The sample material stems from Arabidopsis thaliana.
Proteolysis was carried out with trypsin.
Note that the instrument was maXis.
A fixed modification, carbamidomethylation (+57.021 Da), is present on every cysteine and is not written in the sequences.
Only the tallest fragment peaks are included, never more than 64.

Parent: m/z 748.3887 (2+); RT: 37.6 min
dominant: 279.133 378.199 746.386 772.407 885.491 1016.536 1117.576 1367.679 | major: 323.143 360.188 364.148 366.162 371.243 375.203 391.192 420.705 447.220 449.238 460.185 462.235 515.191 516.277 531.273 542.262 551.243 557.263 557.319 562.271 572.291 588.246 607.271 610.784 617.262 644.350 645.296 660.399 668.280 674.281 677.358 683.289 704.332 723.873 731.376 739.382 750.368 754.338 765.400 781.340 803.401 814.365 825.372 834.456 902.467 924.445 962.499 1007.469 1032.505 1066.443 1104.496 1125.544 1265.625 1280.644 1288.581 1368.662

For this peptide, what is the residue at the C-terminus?
R = arginine.

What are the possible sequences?
* KSYTMLQSWPVR (99%)

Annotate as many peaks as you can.
371.243 → y3
557.319 → y4
644.350 → y5
772.407 → y6
885.491 → y7
1016.536 → y8
1117.576 → y9
1280.644 → y10
1367.679 → y11
1125.544 → b9
378.199 → y6-17^2
462.235 → b4-18
739.382 → prec-18^2

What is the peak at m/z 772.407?
The peak at m/z 772.407 belongs to y6, i.e. the last 6 residues (QSWPVR), charge 1+.